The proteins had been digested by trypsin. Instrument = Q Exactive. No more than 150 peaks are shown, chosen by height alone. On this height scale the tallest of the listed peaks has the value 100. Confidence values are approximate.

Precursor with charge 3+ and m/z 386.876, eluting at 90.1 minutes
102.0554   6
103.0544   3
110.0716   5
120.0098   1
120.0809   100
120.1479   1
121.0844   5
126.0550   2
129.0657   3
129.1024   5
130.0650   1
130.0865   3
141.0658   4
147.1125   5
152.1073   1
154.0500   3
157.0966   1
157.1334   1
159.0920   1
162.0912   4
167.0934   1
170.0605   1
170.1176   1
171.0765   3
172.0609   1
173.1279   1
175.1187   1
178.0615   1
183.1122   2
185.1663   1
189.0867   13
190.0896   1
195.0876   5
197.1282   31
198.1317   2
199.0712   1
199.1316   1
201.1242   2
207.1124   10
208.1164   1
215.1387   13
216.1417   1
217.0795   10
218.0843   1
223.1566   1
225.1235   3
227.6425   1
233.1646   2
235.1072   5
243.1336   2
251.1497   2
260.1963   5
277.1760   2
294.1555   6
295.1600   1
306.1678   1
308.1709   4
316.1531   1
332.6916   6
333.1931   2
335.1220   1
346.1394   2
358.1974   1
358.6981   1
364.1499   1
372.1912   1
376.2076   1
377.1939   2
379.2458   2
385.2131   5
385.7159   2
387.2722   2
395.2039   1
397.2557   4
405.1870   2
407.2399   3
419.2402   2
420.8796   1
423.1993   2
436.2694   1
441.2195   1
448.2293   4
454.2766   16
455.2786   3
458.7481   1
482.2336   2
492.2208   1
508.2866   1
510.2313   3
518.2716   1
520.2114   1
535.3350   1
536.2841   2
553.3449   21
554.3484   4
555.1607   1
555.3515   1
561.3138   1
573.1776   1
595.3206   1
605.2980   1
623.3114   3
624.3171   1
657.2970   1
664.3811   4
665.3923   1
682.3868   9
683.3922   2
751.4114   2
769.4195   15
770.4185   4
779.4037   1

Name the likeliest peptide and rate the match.
ELFSEVGHLK (confidence 99%)

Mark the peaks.
120.0809 = immonium F, 553.3449 = y5, 454.2766 = y4, 769.4195 = y7, 215.1387 = a2, 189.0867 = internal SE-CO, 217.0795 = internal SE, 207.1124 = internal FS-CO, 682.3868 = y6, 332.6916 = y6-H2O++, 294.1555 = internal VGH, 102.0554 = a1, 129.1024 = y1-H2O, 121.0844 = immonium F isotope, 195.0876 = internal GH, 385.2131 = y7++, 235.1072 = internal FS, 147.1125 = y1, 110.0716 = immonium H, 260.1963 = y2, 554.3484 = y5 isotope, 770.4185 = y7 isotope, 308.1709 = internal GHL, 397.2557 = y3, 664.3811 = y6-H2O, 407.2399 = internal VGHL, 455.2786 = y4 isotope, 225.1235 = b2-H2O, 130.0865 = y1-NH3, 333.1931 = y6-H2O++ isotope, 251.1497 = internal HL, 683.3922 = y6 isotope, 346.1394 = internal FSE-H2O, 379.2458 = y3-H2O, 423.1993 = internal EVGH, 243.1336 = b2, 751.4114 = y7-H2O, 277.1760 = y5++, 385.7159 = y7++ isotope, 199.0712 = internal SE-H2O, 223.1566 = internal HL-CO, 167.0934 = internal GH-CO, 218.0843 = internal SE isotope, 190.0896 = internal SE-CO isotope, 216.1417 = a2 isotope, 306.1678 = y8+++, 208.1164 = internal FS-CO isotope, 458.7481 = y8++, 376.2076 = y7-H2O++, 364.1499 = internal FSE, 436.2694 = y4-H2O, 295.1600 = internal VGH isotope, 555.3515 = y5 2nd isotope, 227.6425 = y4++, 372.1912 = b3-H2O, 199.1316 = y3++, 157.0966 = internal VG